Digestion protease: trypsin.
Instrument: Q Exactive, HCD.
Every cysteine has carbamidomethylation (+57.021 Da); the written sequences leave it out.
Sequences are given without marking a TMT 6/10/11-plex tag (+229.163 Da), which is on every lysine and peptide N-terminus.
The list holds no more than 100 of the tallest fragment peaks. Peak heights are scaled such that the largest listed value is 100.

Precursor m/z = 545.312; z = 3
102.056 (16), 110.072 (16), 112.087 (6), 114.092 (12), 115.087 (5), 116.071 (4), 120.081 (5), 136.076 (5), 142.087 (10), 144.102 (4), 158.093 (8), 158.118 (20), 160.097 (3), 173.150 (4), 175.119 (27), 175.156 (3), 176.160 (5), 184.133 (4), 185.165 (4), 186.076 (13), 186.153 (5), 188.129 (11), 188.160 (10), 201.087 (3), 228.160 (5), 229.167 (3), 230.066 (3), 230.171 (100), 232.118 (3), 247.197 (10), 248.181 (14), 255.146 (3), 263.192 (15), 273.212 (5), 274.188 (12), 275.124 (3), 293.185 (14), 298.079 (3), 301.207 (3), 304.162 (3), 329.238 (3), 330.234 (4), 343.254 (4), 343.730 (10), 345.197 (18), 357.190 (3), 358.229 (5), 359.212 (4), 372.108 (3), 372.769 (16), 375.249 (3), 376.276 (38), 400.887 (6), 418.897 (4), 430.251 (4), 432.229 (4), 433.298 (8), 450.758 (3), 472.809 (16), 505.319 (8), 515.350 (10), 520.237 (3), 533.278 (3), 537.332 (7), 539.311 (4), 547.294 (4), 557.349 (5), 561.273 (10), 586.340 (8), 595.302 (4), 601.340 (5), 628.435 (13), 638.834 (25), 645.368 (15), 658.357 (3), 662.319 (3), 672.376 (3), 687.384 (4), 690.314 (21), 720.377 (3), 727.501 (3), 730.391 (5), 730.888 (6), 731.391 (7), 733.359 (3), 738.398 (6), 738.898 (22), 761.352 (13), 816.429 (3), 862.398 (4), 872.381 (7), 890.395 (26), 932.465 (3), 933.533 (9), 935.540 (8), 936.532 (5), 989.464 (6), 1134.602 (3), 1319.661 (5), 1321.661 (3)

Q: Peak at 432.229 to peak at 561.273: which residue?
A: The spacing of 129.044 matches glutamate (E), whose residue mass is 129.043.

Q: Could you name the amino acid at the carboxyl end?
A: Lysine, K.

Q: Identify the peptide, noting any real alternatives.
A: DSEEAEVIRK [near certain, 99%]

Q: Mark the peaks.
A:
376.276	y1 +K
372.769	y4^2 +VIR
472.809	y6^2 +AE
537.332	y7^2 +E
645.368	y9^2 +SE
345.197	b1 +D
432.229	b2 +S
561.273	b3 +E
690.314	b4 +E
761.352	b5 +A
890.395	b6 +E
989.464	b7 +V
515.350	y2-17
628.435	y3-17
727.501	y4-17
872.381	b6-18
533.278	a3
662.319	a4
733.359	a5
862.398	a6
539.311	prec-18^3
102.056	immonium E
112.087	immonium R-17
230.171	tag ion

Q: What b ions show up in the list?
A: b1, b2, b3, b4, b5, b6 and b7.

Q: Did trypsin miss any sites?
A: 1 (after R9).

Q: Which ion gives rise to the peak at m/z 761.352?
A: Identity of m/z 761.352: b5 - the first 5 residues (DSEEA), charge 1+.

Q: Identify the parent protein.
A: Poly [ADP-ribose] polymerase 1 (Parp1, P11103), residues 806 to 815.